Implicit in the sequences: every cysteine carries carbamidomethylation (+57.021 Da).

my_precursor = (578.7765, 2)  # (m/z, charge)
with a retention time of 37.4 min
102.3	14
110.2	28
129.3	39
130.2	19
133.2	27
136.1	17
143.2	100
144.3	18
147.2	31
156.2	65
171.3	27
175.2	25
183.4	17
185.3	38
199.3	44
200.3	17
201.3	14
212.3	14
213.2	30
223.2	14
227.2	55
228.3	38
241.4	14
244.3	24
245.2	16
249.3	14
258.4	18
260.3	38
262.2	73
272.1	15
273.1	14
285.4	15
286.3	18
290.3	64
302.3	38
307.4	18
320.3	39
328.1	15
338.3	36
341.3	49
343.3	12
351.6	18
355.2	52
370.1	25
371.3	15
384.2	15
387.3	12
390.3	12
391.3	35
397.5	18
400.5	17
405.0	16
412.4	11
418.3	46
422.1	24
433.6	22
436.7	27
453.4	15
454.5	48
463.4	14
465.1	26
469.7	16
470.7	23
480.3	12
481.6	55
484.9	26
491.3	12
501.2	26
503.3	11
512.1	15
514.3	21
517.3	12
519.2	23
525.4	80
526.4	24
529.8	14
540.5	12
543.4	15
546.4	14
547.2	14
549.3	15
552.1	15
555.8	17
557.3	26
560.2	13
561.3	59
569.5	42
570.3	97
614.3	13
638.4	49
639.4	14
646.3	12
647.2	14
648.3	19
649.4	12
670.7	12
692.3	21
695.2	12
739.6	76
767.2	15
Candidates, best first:
1) CEQTLAVQAH	almost certain, 99%
Mods: only the fixed ones
Elemental formula: C47H77N15O17S
Share of listed intensity explained: 30%
Backbone bonds with an ion: 8 of 9
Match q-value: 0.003
Protein: Alpha-2-macroglobulin-P (A2m, Q6GQT1)
Residues: 476-485
Protein's organism: Mus musculus
Peptide ends: one end was not made by the enzyme
Order not fixed by the main ion series: C1-E2
Matched peaks: {"110.2": "H immonium", "133.2": "a1", "156.2": "y1", "227.2": "y2", "262.2": "a2", "272.1": "b2-H2O", "290.3": "b2", "355.2": "y3", "390.3": "a3", "418.3": "b3", "454.5": "y4", "491.3": "a4", "501.2": "b4-H2O", "519.2": "b4", "525.4": "y5", "526.4": "y5 isotope", "638.4": "y6", "639.4": "y6 isotope", "739.6": "y7"}

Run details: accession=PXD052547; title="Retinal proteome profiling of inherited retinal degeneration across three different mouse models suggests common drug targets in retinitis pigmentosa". The sample was obtained from Mus musculus. Sample conditions: material: retina; genotype: RhoP23H/WT heterozygous; health: retinitis pigmentosa model (autosomal dominant). Proteolysis: trypsin. Instrument and fragmentation method: Orbitrap Fusion Lumos, HCD. Fragment tolerance: 0.5 m/z.